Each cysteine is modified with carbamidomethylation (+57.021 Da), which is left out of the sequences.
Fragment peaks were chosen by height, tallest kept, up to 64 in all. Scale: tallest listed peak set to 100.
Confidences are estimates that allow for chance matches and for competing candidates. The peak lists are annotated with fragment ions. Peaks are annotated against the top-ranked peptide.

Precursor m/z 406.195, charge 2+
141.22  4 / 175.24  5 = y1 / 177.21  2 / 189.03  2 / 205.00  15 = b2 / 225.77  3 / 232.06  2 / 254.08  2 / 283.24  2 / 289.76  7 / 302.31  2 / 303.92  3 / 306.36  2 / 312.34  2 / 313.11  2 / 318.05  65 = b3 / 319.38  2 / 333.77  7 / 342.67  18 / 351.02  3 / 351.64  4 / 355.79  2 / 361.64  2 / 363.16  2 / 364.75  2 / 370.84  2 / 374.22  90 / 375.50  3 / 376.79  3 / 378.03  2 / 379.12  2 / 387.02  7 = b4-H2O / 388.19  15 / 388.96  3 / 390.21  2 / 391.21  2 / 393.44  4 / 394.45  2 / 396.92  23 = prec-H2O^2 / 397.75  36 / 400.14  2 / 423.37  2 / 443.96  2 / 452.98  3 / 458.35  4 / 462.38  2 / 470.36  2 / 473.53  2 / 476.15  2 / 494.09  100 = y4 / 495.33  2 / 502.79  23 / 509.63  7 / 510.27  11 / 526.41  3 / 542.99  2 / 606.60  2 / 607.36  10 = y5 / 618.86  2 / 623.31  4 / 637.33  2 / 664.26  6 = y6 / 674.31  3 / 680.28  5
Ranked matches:
1. M[Oxidation]GISTMR (95%)
Modified residues: oxidation on M1 | Cleavages seen: 4 of 6 | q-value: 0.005 | From protein: Glutamate synthase (NADH) large subunit (C8U37_10539, A0A2T5IMV9) | Order not fixed by the main ion series: S4-M6

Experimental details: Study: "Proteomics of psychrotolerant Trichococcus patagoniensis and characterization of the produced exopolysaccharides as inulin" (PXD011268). The sample was taken from Trichococcus patagoniensis. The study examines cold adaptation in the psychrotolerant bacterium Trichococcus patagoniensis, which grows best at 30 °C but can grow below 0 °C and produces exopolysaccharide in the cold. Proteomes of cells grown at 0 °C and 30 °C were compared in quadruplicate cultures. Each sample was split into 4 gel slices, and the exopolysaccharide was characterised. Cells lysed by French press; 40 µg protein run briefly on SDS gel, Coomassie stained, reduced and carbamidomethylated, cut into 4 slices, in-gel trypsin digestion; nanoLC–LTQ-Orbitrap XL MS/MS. Peptides were generated by digestion with trypsin. MS2 fragmentation method: CID. Low-resolution MS/MS; allow 0.5 m/z on fragment masses.